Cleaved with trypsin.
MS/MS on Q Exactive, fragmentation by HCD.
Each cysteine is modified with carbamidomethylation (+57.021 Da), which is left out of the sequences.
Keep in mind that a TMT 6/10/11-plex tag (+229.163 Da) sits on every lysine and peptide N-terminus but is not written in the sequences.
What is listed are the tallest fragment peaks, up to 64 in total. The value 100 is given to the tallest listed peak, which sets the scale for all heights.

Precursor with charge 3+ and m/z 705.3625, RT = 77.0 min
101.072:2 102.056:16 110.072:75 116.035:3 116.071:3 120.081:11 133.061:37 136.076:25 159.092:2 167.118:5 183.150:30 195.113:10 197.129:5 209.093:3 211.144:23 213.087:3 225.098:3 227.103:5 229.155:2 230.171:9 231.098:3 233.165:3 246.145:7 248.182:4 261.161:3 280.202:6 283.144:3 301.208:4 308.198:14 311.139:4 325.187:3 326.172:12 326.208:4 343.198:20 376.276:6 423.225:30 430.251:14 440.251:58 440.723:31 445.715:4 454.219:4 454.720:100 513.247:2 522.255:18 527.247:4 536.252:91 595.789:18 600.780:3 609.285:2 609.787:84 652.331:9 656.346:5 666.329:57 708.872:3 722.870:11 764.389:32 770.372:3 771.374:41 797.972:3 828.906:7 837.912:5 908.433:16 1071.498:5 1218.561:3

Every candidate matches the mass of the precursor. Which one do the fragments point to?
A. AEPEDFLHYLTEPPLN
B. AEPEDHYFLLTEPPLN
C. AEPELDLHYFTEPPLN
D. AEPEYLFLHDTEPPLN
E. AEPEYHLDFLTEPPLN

Pick B, AEPEDHYFLLTEPPLN. b and y ions matched to peaks: 11 for A, 17 for B, 9 for C, 9 for D and 10 for E.

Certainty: confident, 99%
Interpreted peaks:
| m/z | ion |
|---|---|
| 102.06 | E immonium |
| 110.07 | H immonium |
| 116.04 | y1-NH3 |
| 120.08 | F immonium |
| 133.06 | y1 |
| 136.08 | Y immonium |
| 167.12 | int(PP-CO) |
| 183.15 | int(PL-CO) |
| 195.11 | int(PP) |
| 209.09 | int(EP-H2O) |
| 211.14 | int(PL) |
| 213.09 | int(TE-H2O) |
| 227.10 | int(EP) |
| 230.17 | cleaved tag |
| 231.10 | int(TE) |
| 233.17 | int(FL-CO) |
| 246.15 | y2 |
| 261.16 | int(FL) |
| 283.14 | int(YF-CO) |
| 301.21 | b1 |
| 308.20 | int(PPL) |
| 311.14 | int(YF) |
| 325.19 | y3-H2O |
| 326.17 | y3-NH3 |
| 343.20 | y3 |
| 423.23 | y4-NH3 |
| 430.25 | b2 |
| 440.25 | y4 |
| 445.72 | b6-H2O^2 |
| 454.72 | b6^2 |
| 527.25 | b7-H2O^2 |
| 536.25 | b7^2 |
| 600.78 | b8-H2O^2 |
| 609.79 | b8^2 |
| 652.33 | y6-H2O |
| 656.35 | b4 |
| 666.33 | b9^2 |
| 722.87 | b10^2 |
| 764.39 | b11-H2O^2 |
| 771.37 | b5 |
| 828.91 | b12-H2O^2 |
| 837.91 | b12^2 |
| 908.43 | b6 |
| 1071.50 | b7 |
| 1218.56 | b8 |